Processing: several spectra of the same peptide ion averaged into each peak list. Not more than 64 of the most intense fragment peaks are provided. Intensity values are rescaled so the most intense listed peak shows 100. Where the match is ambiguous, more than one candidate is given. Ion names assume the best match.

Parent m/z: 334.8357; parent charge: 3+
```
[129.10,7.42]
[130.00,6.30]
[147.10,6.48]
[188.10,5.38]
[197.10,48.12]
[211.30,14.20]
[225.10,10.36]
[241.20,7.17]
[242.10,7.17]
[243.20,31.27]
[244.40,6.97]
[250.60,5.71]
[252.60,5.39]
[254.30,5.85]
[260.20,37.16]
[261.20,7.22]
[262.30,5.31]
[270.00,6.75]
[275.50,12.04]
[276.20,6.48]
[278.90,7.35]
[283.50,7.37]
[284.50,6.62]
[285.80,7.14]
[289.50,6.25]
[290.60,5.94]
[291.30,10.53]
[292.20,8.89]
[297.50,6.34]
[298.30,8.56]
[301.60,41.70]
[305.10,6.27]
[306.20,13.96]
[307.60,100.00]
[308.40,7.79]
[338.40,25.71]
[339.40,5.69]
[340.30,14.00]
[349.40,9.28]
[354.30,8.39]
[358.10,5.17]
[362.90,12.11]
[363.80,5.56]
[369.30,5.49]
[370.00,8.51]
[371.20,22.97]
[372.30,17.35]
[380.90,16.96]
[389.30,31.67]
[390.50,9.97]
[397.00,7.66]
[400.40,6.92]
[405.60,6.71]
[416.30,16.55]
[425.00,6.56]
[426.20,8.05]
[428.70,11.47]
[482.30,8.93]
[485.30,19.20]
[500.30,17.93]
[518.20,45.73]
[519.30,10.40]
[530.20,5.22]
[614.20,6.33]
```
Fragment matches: 147.10 (y1 +K), 260.20 (y2 +L), 389.30 (y3 +E), 518.20 (y4 +E), 306.20 (y7³⁺ +HLM[Oxidation]), 225.10 (b2 +SH), 485.30 (b4 +LM[Oxidation]), 243.20 (b4²⁺), 614.20 (b5 +E), 307.60 (b5²⁺), 428.70 (b7²⁺ +EL), 129.10 (y1-H2O), 500.30 (y4-H2O), 380.90 (y6-H2O²⁺), 197.10 (a2), 519.30 (y4 iso1)
Potential peptides:
1) SHLM[Oxidation]EELK: secure, 99%
Mods: oxidation on M4
Elemental formula: C42H71N11O15S
Matched intensity: 48%
Bond coverage: 6 of 7
Source protein: Signal recognition particle receptor FtsY (ftsY, P10121)
Position in protein: 391-398
Stretches of unproven order: L3-M4

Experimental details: Biological source: Escherichia coli. For these spectra the fragmentation method was CID. Fragment tolerance: 0.5 m/z.